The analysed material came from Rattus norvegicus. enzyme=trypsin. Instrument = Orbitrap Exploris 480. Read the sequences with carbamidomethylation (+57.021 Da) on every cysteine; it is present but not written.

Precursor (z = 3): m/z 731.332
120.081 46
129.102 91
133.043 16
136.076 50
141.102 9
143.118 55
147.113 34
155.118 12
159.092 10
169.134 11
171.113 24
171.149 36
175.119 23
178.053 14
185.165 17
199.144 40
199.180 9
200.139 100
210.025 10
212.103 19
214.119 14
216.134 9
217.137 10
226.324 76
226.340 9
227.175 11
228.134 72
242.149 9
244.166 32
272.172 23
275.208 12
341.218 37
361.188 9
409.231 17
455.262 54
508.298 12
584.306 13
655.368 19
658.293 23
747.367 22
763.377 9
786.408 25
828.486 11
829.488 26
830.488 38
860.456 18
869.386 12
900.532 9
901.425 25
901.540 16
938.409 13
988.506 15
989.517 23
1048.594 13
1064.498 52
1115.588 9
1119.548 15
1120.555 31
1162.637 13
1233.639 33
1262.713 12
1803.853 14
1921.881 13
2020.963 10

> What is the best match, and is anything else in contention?
ANHSFTPNCVYDMFVHPR 99%

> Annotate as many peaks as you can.
y1 175.119, y2 272.172, y3 409.231, y4 508.298, y5 655.368, y6 786.408, y8 1064.498, b6 658.293, b8 869.386, immonium F 120.081, immonium C(cam) 133.043, immonium Y 136.076
Another precursor seems to contribute: NILMQLYEPNPK, 2+, precursor 730.38. Ions: y1 147.113, b2 228.134, y2 244.166, b3 341.218, y4 455.262, y5 584.306, y6 747.367, y7 860.456, y8 988.506, y9 1119.548